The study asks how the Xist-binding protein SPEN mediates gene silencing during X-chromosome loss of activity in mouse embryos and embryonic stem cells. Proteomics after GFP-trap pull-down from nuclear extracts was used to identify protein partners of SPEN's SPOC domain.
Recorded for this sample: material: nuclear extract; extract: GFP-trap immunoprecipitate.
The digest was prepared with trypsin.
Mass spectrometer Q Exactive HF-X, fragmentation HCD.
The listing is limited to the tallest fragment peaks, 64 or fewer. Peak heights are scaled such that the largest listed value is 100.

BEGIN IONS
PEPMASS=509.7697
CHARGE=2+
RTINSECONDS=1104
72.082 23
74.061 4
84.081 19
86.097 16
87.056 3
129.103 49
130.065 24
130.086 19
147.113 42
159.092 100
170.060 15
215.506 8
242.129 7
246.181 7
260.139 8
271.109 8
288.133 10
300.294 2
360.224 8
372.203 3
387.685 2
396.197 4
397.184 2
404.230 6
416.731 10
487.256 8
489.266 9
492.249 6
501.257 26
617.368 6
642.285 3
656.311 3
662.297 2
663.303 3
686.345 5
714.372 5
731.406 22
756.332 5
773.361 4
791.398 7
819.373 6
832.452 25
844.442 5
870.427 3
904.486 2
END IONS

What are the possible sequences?
1) WTNKENVK: confident, 99%

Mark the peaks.
| m/z | ion |
|---|---|
| 72.08 | immonium V |
| 74.06 | immonium T |
| 84.08 | immonium K-NH3 |
| 87.06 | immonium N |
| 129.10 | y1-H2O |
| 130.09 | y1-NH3 |
| 147.11 | y1 |
| 159.09 | immonium W |
| 246.18 | y2 |
| 260.14 | a2 |
| 288.13 | b2 |
| 360.22 | y3 |
| 416.73 | y7++ |
| 489.27 | y4 |
| 501.26 | parent-NH3++ |
| 617.37 | y5 |
| 642.29 | b5-NH3 |
| 714.37 | y6-NH3 |
| 731.41 | y6 |
| 756.33 | b6-NH3 |
| 773.36 | b6 |
| 832.45 | y7 |

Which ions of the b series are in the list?
b2 and b6.